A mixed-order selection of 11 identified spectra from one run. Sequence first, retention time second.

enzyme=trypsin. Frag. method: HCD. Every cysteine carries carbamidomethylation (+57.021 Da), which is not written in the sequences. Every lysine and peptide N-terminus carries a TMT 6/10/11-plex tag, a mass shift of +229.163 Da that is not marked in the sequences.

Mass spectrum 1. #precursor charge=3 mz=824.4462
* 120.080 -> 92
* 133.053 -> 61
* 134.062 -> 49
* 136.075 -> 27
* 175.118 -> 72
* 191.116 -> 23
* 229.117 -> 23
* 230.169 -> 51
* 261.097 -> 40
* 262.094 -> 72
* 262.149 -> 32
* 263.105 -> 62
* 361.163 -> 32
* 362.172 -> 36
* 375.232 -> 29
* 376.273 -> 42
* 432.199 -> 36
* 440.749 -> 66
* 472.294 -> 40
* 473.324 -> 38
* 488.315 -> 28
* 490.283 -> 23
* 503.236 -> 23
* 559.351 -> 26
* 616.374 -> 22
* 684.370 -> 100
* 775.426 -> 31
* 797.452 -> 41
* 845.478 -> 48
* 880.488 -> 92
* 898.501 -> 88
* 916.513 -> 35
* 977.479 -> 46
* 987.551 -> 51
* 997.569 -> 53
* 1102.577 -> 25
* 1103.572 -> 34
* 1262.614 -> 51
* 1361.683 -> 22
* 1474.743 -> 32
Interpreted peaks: 175.118 y1; 488.315 y4; 559.351 y5; 775.426 y7; 977.479 y9; 1262.614 y12; 1361.683 y13; 472.294 b2; 684.370 b4; 797.452 b5; 898.501 b6; 997.569 b7; 880.488 b6-H2O; 230.169 intact tag
Candidate sequences: {"LEPDITVIVGDLSDSEASILR": "99%"}
Elution time: 37.6 minutes

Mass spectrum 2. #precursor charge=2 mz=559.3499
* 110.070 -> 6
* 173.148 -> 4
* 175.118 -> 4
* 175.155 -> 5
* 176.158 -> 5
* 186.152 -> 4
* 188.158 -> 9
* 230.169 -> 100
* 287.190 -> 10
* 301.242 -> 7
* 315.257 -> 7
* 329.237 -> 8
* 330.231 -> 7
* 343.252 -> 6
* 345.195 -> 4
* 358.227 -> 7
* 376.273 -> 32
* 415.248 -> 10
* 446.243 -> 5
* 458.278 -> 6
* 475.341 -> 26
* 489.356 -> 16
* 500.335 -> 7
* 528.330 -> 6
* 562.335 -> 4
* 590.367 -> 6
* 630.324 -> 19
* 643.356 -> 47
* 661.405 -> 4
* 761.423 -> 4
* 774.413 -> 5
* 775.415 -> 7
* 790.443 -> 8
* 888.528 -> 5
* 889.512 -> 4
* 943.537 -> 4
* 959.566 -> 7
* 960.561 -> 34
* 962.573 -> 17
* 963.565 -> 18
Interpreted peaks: 376.273 y1; 475.341 y2; 590.367 y3; 287.190 b1; 358.227 b2; 415.248 b3; 528.330 b4; 643.356 b5; 330.231 a2; 500.335 a4; 230.169 intact tag
Candidate sequences: {"GAGLDVK": "99%"}
Elution time: 13.3 minutes

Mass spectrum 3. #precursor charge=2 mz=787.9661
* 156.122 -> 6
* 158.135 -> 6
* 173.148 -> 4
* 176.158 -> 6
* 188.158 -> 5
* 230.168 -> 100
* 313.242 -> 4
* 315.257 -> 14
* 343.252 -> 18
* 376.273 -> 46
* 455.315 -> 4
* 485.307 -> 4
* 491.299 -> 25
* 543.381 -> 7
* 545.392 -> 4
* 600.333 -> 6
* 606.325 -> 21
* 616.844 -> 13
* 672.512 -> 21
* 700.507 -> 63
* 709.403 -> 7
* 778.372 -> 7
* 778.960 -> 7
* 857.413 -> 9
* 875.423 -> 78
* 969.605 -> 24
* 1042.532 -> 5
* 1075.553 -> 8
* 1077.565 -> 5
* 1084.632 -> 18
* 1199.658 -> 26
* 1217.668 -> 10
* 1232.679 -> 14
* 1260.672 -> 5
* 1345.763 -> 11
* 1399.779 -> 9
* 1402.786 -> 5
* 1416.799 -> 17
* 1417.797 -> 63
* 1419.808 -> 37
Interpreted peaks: 376.273 y1; 491.299 y2; 606.325 y3; 778.372 y5; 875.423 y6; 1232.679 y7; 616.844 y7^2; 343.252 b1; 700.507 b2; 969.605 b5; 485.307 b5^2; 1084.632 b6; 1199.658 b7; 600.333 b7^2; 857.413 y6-H2O; 315.257 a1; 672.512 a2; 778.960 p-H2O^2; 455.315 int. KP; 230.168 intact tag
Candidate sequences: {"IKPGDDDK": "99%"}
Elution time: 11.1 minutes

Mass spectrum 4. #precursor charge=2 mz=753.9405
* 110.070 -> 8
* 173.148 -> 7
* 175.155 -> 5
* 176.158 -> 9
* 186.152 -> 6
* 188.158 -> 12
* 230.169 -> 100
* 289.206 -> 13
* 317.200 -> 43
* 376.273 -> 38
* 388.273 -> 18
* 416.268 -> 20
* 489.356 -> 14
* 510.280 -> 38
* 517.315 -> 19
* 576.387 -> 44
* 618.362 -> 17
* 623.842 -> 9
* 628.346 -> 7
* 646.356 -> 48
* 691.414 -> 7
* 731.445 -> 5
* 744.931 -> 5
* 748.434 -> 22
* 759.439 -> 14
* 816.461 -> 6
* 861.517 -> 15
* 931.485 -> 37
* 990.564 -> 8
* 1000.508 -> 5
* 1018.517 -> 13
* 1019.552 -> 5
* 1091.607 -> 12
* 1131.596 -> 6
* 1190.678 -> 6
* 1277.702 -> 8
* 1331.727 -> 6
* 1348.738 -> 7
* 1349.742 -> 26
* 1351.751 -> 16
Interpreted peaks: 376.273 y1; 489.356 y2; 576.387 y3; 691.414 y4; 748.434 y5; 861.517 y6; 990.564 y7; 1091.607 y8; 1190.678 y9; 317.200 b1; 416.268 b2; 517.315 b3; 646.356 b4; 759.439 b5; 816.461 b6; 931.485 b7; 1018.517 b8; 1131.596 b9; 628.346 b4-H2O; 1000.508 b8-H2O; 289.206 a1; 388.273 a2; 618.362 a4; 731.445 a5; 744.931 p-H2O^2; 230.169 intact tag
Candidate sequences: {"SVTELGDSLK": "99%"}
Elution time: 17.9 minutes

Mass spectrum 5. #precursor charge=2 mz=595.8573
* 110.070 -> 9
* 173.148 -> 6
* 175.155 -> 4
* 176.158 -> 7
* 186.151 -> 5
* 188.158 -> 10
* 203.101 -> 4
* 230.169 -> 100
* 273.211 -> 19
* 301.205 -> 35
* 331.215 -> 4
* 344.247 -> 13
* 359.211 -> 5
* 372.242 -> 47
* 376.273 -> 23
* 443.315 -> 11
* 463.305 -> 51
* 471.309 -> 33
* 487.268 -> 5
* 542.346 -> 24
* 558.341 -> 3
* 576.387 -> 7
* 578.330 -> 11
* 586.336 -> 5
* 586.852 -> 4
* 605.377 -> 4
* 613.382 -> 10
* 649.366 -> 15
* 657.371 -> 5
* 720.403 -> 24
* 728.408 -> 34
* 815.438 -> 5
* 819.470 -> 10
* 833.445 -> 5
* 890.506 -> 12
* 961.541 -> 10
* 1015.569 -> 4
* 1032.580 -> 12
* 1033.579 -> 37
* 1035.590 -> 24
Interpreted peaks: 376.273 y1; 463.305 y2; 578.330 y3; 649.366 y4; 720.403 y5; 819.470 y6; 890.506 y7; 301.205 b1; 372.242 b2; 471.309 b3; 542.346 b4; 613.382 b5; 728.408 b6; 815.438 b7; 273.211 a1; 344.247 a2; 443.315 a3; 586.852 p-H2O^2; 230.169 intact tag
Candidate sequences: {"AAVAADSK": "99%"}
Elution time: 10.0 minutes

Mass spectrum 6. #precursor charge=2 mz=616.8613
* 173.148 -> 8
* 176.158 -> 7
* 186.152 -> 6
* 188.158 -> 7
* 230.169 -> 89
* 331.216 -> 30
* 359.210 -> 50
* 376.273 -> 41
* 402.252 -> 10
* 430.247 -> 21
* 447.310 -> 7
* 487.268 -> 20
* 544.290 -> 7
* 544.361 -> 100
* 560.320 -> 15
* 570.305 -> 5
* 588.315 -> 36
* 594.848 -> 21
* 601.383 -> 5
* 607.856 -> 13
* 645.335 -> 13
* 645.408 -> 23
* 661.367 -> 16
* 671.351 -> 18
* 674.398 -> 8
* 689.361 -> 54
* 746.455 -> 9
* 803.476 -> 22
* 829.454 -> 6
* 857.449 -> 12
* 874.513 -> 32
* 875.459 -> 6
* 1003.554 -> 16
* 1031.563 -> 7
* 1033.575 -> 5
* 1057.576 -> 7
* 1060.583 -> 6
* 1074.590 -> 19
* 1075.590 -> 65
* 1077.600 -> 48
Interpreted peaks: 376.273 y1; 447.310 y2; 544.361 y3; 645.408 y4; 746.455 y5; 803.476 y6; 874.513 y7; 359.210 b1; 430.247 b2; 487.268 b3; 588.315 b4; 689.361 b5; 857.449 b7; 570.305 b4-H2O; 671.351 b5-H2O; 331.216 a1; 402.252 a2; 560.320 a4; 661.367 a5; 829.454 a7; 607.856 p-H2O^2; 230.169 intact tag
Candidate sequences: {"EAGTTPAK": "99%"}
Elution time: 9.2 minutes

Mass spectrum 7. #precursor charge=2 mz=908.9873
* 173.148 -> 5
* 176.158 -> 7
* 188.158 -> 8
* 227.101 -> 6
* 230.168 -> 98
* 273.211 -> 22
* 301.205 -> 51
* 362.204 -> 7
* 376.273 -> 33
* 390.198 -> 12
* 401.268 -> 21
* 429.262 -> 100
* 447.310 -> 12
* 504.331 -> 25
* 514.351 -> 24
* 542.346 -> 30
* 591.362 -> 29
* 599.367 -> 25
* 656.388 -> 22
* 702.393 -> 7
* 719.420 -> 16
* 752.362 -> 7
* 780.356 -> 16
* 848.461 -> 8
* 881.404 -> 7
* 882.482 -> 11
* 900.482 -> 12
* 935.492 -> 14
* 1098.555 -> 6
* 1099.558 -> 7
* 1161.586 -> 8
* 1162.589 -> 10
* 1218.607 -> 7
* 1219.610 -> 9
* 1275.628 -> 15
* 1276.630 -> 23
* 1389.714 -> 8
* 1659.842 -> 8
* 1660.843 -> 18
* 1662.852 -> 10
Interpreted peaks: 376.273 y1; 447.310 y2; 504.331 y3; 591.362 y4; 719.420 y5; 848.461 y6; 935.492 y7; 1161.586 y9; 1218.607 y10; 1275.628 y11; 301.205 b1; 429.262 b2; 542.346 b3; 599.367 b4; 656.388 b5; 882.482 b7; 1098.555 b9; 702.393 y5-NH3; 273.211 a1; 401.268 a2; 514.351 a3; 900.482 p-NH3^2; 227.101 int. PE; 230.168 intact tag; 1099.558 b9+i; 1162.589 y9+i; 1219.610 y10+i
Candidate sequences: {"AQIGGPESEQSGAK": "99%"}
Elution time: 11.4 minutes

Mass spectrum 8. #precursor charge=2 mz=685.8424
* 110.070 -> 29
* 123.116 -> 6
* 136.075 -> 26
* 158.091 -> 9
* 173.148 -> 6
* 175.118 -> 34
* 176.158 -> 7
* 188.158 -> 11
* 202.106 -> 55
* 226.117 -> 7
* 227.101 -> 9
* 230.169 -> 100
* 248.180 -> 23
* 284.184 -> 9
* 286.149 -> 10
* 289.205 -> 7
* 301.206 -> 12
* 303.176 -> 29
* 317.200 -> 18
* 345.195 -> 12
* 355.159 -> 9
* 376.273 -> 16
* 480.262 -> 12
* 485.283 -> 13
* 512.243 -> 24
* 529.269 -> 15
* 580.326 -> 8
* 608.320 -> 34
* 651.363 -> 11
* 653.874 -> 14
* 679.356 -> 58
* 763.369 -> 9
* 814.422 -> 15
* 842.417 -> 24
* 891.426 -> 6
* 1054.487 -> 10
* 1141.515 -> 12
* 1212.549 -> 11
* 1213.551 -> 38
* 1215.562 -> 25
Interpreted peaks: 175.118 y1; 303.176 y2; 529.269 y4; 763.369 y6; 891.426 y7; 1054.487 y8; 317.200 b1; 480.262 b2; 608.320 b3; 679.356 b4; 842.417 b5; 158.091 y1-NH3; 286.149 y2-NH3; 512.243 y4-NH3; 289.205 a1; 580.326 a3; 651.363 a4; 814.422 a5; 227.101 int. PE; 355.159 int. PEQ; 136.075 immonium Y; 230.169 intact tag
Candidate sequences: {"SYQAYPEQR": "99%"}
Elution time: 10.5 minutes

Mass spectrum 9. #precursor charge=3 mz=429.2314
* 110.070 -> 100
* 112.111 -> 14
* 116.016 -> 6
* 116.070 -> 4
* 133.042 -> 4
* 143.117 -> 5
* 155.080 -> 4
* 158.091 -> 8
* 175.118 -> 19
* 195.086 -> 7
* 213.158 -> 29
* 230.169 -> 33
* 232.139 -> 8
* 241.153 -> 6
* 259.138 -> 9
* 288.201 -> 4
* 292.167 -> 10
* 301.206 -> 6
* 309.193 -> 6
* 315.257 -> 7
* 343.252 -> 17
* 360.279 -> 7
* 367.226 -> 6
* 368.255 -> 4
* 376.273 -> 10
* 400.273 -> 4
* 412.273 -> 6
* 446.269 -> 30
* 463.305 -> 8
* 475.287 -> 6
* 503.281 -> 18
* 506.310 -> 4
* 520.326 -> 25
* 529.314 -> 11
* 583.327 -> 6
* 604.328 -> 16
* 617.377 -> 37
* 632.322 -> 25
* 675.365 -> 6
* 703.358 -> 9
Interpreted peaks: 175.118 y1; 446.269 y4; 583.327 y5; 292.167 y5^2; 343.252 b1; 503.281 b2; 632.322 b3; 703.358 b4; 158.091 y1-NH3; 259.138 y2-NH3; 315.257 a1; 475.287 a2; 604.328 a3; 675.365 a4; 195.086 int. HG; 110.070 immonium H; 133.042 immonium C(cam); 230.169 intact tag
Candidate sequences: {"LCEAHGITR": "99%"}
Elution time: 10.2 minutes

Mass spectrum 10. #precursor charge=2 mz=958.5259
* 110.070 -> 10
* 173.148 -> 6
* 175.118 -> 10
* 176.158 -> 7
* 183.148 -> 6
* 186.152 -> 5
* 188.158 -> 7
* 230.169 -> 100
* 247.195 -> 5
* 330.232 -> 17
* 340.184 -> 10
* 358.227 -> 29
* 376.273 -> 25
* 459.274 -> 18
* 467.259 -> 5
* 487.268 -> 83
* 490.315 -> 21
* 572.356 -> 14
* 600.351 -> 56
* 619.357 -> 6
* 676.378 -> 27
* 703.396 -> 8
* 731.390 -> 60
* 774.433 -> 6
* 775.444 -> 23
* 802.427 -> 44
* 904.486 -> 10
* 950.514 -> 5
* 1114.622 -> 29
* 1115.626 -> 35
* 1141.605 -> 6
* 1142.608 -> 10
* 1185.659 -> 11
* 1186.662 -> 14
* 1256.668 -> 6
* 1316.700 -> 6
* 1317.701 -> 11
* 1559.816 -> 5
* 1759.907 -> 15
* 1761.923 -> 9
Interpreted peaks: 376.273 y1; 490.315 y2; 619.357 y3; 676.378 y4; 775.444 y5; 904.486 y6; 1114.622 y8; 1185.659 y9; 1316.700 y10; 358.227 b1; 487.268 b2; 600.351 b3; 731.390 b4; 802.427 b5; 1141.605 b8; 330.232 a1; 459.274 a2; 572.356 a3; 703.396 a4; 774.433 a5; 340.184 int. PLE; 230.169 intact tag; 1115.626 y8+i; 1186.662 y9+i
Candidate sequences: {"QEIMAPLEVGENK": "99%"}
Elution time: 20.4 minutes

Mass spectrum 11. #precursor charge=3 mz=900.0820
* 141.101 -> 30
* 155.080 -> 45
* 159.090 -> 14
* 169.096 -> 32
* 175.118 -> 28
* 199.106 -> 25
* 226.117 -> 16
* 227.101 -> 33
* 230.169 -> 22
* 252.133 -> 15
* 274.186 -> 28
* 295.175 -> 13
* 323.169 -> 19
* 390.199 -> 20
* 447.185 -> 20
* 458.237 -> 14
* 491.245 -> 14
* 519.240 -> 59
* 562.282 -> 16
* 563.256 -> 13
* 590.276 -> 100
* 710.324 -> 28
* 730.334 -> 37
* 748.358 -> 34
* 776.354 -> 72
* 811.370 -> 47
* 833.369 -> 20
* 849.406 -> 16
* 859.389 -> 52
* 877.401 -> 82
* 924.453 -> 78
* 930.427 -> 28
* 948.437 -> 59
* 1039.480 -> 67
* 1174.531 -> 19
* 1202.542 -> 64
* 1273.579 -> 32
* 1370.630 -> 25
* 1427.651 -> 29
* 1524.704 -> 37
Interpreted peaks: 175.118 y1; 274.186 y2; 563.256 y4; 710.324 y5; 811.370 y6; 924.453 y7; 1039.480 y8; 1202.542 y9; 1273.579 y10; 1370.630 y11; 1427.651 y12; 1524.704 y13; 390.199 b1; 519.240 b2; 590.276 b3; 776.354 b4; 877.401 b5; 948.437 b6; 1174.531 b8; 859.389 b5-H2O; 930.427 b6-H2O; 491.245 a2; 562.282 a3; 748.358 a4; 849.406 a5; 141.101 int. AP-CO; 155.080 int. PG; 169.096 int. AP; 199.106 int. PE-CO; 226.117 int. GPA; 227.101 int. PE; 252.133 int. PGP; 323.169 int. PGPA; 447.185 int. PAYD; 159.090 immonium W; 230.169 intact tag
Candidate sequences: {"CEAWTAPEPGPAYDLTFCEVR": "99%"}
Elution time: 23.7 minutes